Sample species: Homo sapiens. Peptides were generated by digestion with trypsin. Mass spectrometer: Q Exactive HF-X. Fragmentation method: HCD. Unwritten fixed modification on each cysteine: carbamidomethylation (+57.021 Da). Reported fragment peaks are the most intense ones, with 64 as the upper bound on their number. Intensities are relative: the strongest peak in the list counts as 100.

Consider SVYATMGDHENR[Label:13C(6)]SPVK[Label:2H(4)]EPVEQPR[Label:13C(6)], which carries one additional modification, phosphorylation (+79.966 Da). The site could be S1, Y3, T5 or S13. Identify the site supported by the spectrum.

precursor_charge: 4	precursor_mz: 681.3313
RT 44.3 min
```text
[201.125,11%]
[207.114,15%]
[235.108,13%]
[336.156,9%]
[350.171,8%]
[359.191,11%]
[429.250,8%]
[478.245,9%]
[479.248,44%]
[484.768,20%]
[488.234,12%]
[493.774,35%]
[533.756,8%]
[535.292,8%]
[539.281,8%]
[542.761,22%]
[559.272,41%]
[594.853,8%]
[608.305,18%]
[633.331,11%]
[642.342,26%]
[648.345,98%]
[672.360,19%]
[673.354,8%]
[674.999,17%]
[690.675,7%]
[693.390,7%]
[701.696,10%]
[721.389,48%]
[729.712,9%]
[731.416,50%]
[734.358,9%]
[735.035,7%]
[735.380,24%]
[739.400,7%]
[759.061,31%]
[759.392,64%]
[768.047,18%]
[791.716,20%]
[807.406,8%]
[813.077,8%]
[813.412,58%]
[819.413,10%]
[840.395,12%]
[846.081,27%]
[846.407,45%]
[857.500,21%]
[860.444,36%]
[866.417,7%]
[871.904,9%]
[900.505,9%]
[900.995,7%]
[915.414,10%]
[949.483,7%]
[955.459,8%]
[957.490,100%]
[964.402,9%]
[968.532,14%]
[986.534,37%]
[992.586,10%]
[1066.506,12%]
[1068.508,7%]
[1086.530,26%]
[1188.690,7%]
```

The site turns out to be S13: SVYATMGDHENR[Label:13C(6)]S[Phospho]PVK[Label:2H(4)]EPVEQPR[Label:13C(6)]. The observation of y15^3+ at 633.331, y18^3+ at 734.358 and y15^2+ at 949.483 is consistent with S13 and inconsistent with T5. ion(s): y15^3+ at 633.331, y19^3+ at 768.047 and y20^3+ at 791.716 | fits: S13 | does not fit: Y3. Agreement with y19^3+ at 768.047, y20^3+ at 791.716 and y21^3+ at 846.081 is found for S13 but not for S1.

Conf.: 95%
What each peak is: int. YAT at 336.156, b3 at 350.171, y4 at 535.292, y10^2+ at 594.853, y15^3+ at 633.331, y17^3+ at 690.675, y6 at 731.416, y18^3+ at 734.358, y19^3+ at 768.047, y20^3+ at 791.716, y21^3+ at 846.081, y7 at 860.444, y15-98^2+ at 900.505, y15^2+ at 949.483, y17-98^2+ at 986.534, y8 at 992.586, y10 at 1188.690